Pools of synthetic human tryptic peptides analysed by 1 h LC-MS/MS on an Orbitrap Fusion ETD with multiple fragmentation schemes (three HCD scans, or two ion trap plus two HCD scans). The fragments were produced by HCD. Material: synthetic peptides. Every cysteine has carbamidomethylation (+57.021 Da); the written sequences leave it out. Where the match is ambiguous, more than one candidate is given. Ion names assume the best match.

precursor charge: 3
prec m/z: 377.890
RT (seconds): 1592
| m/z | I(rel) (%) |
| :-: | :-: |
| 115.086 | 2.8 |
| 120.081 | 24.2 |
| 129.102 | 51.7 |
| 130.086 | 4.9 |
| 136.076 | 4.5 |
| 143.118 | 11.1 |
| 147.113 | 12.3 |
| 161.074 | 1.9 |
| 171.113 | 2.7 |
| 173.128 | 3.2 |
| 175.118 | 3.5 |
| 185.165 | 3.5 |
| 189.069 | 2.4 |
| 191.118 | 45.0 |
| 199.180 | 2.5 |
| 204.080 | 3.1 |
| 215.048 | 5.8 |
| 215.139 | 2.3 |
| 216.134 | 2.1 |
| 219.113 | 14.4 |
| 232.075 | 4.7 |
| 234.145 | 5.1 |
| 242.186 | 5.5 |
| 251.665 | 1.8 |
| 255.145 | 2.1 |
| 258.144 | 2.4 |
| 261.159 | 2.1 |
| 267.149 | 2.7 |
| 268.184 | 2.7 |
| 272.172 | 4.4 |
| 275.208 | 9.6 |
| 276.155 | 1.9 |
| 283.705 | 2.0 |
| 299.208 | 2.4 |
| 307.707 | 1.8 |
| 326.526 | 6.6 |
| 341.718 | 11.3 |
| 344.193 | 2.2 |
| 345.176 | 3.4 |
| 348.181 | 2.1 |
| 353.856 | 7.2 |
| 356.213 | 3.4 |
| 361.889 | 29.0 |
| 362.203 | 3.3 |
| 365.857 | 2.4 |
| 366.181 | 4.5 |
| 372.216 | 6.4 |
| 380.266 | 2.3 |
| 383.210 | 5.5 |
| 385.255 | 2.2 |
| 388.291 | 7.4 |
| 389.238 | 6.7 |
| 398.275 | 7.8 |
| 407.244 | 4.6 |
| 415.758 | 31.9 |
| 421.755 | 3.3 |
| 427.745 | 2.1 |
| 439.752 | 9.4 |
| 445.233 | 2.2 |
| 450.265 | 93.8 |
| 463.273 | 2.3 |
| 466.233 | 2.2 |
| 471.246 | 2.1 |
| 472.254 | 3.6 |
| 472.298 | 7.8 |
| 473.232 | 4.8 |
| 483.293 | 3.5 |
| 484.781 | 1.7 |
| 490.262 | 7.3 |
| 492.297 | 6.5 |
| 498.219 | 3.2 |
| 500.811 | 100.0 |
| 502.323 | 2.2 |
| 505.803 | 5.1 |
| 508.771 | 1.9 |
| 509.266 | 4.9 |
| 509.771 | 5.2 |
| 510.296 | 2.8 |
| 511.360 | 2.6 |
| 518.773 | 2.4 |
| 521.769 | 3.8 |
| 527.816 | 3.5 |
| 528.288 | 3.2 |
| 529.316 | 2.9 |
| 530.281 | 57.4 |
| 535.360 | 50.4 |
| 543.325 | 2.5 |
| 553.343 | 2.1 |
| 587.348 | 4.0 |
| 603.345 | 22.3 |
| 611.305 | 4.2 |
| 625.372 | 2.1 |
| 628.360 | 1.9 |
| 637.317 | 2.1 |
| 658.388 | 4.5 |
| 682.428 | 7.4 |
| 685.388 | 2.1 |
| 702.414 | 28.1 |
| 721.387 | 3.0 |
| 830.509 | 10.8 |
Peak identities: 129.102 (y1-H2O); 130.086 (y1-NH3); 147.113 (y1); 161.074 (a2); 189.069 (b2); 216.134 (y2-H2O); 234.145 (y2); 299.208 (GIK internal); 344.193 (y3-H2O); 345.176 (y3-NH3); 362.203 (y3); 372.216 (p-NH3³⁺); 398.275 (GIKV internal); 407.244 (y7-NH3²⁺); 415.758 (y7²⁺); 472.254 (y4-H2O); 472.298 (y8²⁺); 473.232 (y4-NH3); 490.262 (y4); 492.297 (y9-NH3²⁺); 500.811 (y9²⁺); 529.316 (b5); 603.345 (y5); 625.372 (b6-NH3); 685.388 (y6-NH3); 702.414 (y6); 830.509 (y7)
Call: MGIKVLQQSK
Estimated probability: 0.99
Calculated mass: 1130.6482 Da | Share of listed intensity explained: 38% | Precursor neutral mass: 1130.648 Da